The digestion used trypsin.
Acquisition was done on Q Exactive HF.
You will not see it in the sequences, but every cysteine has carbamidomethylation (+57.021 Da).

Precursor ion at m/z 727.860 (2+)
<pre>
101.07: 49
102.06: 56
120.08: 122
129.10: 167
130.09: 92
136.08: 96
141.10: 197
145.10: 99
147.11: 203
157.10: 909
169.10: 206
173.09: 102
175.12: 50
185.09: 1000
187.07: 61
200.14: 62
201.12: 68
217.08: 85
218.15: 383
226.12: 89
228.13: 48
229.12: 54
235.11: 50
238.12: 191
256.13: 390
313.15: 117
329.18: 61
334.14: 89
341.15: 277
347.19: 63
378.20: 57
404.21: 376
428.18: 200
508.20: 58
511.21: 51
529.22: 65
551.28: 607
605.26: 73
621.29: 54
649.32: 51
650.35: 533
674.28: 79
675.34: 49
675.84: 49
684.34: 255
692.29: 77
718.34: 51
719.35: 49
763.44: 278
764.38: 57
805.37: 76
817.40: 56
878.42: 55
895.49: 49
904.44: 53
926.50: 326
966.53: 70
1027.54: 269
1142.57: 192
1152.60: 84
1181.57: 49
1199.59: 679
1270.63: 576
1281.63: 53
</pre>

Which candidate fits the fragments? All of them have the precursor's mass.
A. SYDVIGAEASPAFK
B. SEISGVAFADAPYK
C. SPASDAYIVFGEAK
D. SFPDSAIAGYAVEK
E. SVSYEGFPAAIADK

Answer: C (SPASDAYIVFGEAK). Ion types: b and y; matched: 2 for A, 3 for B, 17 for C, 5 for D and 3 for E.

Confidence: confident
Matched peaks: y1 147.11, y2 218.15, y3 347.19, y4 404.21, y5 551.28, y6 650.35, y7 763.44, y8 926.50, y11 1199.59, y12 1270.63, y13^2 684.34, b2 185.09, b3 256.13, b6 529.22, b7 692.29, b8 805.37, b9 904.44, y1-H2O 129.10, y1-NH3 130.09, y2-H2O 200.14, y2-NH3 201.12, y3-H2O 329.18, y11-H2O 1181.57, y13-H2O^2 675.34, b3-H2O 238.12, b6-H2O 511.21, b7-H2O 674.28, a2 157.10, a3 228.13, prec-NH3^2 719.35, int. PA-CO 141.10, int. PA 169.10, int. DA 187.07, int. AY 235.11, int. FGE 334.14, int. PASDAY 605.26, imm. E 102.06, imm. F 120.08, imm. Y 136.08, y13-H2O^2 iso1 675.84